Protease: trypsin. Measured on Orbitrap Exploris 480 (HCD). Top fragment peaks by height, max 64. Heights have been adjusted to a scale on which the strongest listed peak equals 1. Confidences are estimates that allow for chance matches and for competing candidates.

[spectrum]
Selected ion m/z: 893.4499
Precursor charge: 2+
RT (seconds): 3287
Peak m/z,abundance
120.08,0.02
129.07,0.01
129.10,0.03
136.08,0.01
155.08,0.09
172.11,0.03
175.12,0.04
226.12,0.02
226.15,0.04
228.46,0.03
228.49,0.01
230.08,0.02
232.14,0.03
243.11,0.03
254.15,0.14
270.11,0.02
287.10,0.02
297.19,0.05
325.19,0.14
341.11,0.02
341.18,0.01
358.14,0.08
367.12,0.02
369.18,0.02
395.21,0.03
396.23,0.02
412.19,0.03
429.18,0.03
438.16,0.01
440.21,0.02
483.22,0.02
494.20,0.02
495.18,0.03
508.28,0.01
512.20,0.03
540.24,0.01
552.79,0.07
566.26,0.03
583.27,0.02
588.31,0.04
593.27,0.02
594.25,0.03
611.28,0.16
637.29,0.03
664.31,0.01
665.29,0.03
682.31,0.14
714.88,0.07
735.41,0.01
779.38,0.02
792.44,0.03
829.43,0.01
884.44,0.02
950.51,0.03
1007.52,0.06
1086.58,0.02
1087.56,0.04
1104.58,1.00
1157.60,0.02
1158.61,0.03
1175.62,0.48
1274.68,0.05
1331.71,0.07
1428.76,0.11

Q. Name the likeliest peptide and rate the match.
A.
1) AGNDPGVAPGGTGGGLLYGR (very high)

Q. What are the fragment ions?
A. 129.07 = b2; 136.08 = imm Y; 155.08 = int(PG); 175.12 = y1; 226.12 = int(APG); 230.08 = int(ND); 232.14 = y2; 243.11 = b3; 254.15 = int(PGV); 270.11 = int(DPG); 287.10 = int(GND); 325.19 = int(PGVA); 341.11 = b4-NH3; 358.14 = b4; 369.18 = int(DPGV); 395.21 = y3; 438.16 = b5-NH3; 494.20 = b6-H2O; 495.18 = b6-NH3; 508.28 = y4; 512.20 = b6; 552.79 = y12 2+; 588.31 = y13 2+; 593.27 = b7-H2O; 594.25 = b7-NH3; 611.28 = b7; 664.31 = b8-H2O; 665.29 = b8-NH3; 682.31 = b8; 714.88 = y16 2+; 735.41 = y7; 792.44 = y8; 829.43 = y18 2+; 884.44 = prec-H2O 2+; 950.51 = y10; 1007.52 = y11; 1086.58 = y12-H2O; 1087.56 = y12-NH3; 1104.58 = y12; 1157.60 = y13-H2O; 1158.61 = y13-H2O iso1; 1175.62 = y13; 1274.68 = y14; 1331.71 = y15; 1428.76 = y16

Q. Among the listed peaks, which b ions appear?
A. b2, b3, b4, b6, b7 and b8.